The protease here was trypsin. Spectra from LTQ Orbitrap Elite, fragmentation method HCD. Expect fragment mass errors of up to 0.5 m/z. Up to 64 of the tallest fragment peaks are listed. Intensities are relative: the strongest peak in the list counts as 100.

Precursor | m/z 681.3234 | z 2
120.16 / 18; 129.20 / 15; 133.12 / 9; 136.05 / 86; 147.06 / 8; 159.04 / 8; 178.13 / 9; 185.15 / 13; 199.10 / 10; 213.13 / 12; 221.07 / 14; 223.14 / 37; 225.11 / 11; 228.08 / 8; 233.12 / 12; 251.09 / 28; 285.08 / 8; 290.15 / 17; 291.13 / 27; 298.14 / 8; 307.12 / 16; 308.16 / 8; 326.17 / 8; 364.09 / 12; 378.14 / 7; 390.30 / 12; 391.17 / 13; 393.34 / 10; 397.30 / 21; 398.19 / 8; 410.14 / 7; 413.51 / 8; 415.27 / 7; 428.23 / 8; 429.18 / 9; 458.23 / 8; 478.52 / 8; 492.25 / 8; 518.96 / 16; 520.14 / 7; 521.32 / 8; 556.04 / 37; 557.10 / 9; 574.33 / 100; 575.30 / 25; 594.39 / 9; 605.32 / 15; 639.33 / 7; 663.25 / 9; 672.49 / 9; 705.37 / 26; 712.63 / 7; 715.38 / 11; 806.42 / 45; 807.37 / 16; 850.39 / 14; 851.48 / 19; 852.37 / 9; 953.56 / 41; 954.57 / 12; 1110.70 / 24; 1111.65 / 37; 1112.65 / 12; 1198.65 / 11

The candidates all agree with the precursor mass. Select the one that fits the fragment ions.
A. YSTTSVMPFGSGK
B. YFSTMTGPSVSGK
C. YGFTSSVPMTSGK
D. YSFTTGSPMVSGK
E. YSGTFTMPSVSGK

E fits best. Matches among the b and y ions: 7 for A, 6 for B, 6 for C, 10 for D and 12 for E.

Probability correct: 0.99
Labelled peaks: y1 at 147.06, y3 at 291.13, y4 at 390.30, y6 at 574.33, y7 at 705.37, y8 at 806.42, y9 at 953.56, y11 at 1111.65, y12 at 1198.65, b2 at 251.09, b3 at 308.16, y1-H2O at 129.20, y10-H2O^2 at 518.96, b2-H2O at 233.12, b3-H2O at 290.15, b4-H2O at 391.17, b6-H2O at 639.33, a2 at 223.14, y11^2 or b5 at 556.04, parent-H2O^2 at 672.49, imm. F at 120.16, y6 isotope at 575.30, y8 isotope at 807.37, y9 isotope at 954.57, y11 isotope at 1112.65